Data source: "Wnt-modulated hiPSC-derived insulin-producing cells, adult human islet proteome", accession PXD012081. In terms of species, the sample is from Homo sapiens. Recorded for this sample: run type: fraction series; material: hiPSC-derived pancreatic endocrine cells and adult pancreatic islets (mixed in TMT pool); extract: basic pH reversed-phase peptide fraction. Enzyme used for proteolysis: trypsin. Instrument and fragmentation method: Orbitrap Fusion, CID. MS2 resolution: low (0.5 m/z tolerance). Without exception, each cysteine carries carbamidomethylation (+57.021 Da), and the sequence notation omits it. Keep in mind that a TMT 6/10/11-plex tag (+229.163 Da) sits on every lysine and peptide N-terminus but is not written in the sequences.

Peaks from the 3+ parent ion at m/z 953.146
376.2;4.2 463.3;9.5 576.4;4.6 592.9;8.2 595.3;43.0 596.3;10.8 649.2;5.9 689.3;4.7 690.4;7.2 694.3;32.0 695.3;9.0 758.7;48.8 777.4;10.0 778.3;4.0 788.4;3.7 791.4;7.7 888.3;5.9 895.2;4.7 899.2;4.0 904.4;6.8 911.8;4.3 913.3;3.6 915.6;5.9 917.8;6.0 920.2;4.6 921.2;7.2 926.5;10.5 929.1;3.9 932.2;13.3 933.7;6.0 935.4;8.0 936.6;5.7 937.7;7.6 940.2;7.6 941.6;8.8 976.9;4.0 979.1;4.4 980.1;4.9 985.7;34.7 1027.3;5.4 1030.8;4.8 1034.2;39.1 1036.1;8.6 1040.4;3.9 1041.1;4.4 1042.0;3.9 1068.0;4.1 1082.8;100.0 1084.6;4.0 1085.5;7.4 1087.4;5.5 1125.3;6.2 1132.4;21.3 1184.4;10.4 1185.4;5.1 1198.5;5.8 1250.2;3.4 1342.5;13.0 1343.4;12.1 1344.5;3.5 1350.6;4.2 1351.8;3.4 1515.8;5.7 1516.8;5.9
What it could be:
1) SYDVPPPPMEPD(-h2o)HPFYSNISK [0.85]
Elemental formula: C127[13C]8H195N27[15N]2O37S
Theoretical neutral mass: 2856.4198 Da
Backbone bonds with an ion: 11 of 20
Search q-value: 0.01
Neutral mass: 2856.416 Da
Residues whose order the peaks leave open: S1-D3, P7-E10, P11-H13, P14-Y16
Peak identities: 376.2 y1, 463.3 y2, 576.4 y3, 592.9 y13^3+ or y8^2+, 595.3 b3, 596.3 b3 iso1, 690.4 y4, 694.3 b4, 695.3 b4 iso1, 758.7 y11^2+, 777.4 y5, 778.3 y5 iso1, 791.4 b5, 985.7 y15^2+, 1034.2 y16^2+, 1041.1 b16^2+, 1082.8 y17^2+, 1084.6 b17^2+, 1132.4 y18^2+ or b18-18^2+, 1184.4 y8, 1185.4 y8 iso1, 1342.5 b10, 1343.4 b10 iso1, 1515.8 y11, 1516.8 y11 iso1